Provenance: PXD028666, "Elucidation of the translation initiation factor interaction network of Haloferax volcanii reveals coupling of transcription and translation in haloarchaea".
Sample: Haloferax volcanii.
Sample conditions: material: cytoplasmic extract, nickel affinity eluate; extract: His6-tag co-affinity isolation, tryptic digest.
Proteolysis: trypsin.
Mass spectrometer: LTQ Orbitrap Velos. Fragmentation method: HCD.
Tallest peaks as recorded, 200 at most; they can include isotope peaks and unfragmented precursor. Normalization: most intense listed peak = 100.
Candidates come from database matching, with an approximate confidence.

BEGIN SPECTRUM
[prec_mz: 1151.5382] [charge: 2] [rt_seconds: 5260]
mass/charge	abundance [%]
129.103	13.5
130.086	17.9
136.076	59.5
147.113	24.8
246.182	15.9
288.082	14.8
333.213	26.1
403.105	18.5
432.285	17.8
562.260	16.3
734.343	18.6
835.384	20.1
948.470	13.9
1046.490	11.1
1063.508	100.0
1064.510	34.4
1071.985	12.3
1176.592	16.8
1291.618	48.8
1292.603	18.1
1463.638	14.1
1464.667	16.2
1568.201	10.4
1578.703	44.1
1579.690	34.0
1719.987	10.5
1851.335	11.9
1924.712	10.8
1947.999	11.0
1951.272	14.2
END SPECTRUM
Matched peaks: y1 +K 147.113 | y2 +V 246.182 | y3 +S 333.213 | y4 +V 432.285 | b4 562.260 | b6 +TA 734.343 | b7 +T 835.384 | b8 +L 948.470 | b9 +D 1063.508 | b10 +I 1176.592 | b11 +D 1291.618 | b13 +GD 1463.638 | b14 +D 1578.703 | y1-H2O 129.103 | y1-NH3 130.086 | b9-NH3 1046.490 | internal-DGD 288.082 | immonium Y 136.076 | b9 isotope 1064.510
Best match: REFETATLDIDGDDYEVSVK
Reliability: near certain, 99%
Also possible: none
Modified residues: none; Formula: C99H152N24O39; Calculated mass: 2301.0649 Da; Precursor error: -1.3 ppm; Backbone bonds with an ion: 13 of 19; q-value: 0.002; Protein: Putative nickel insertion protein (larC, A0A8T5C467); Location: 426-445; Measured neutral mass: 2301.062 Da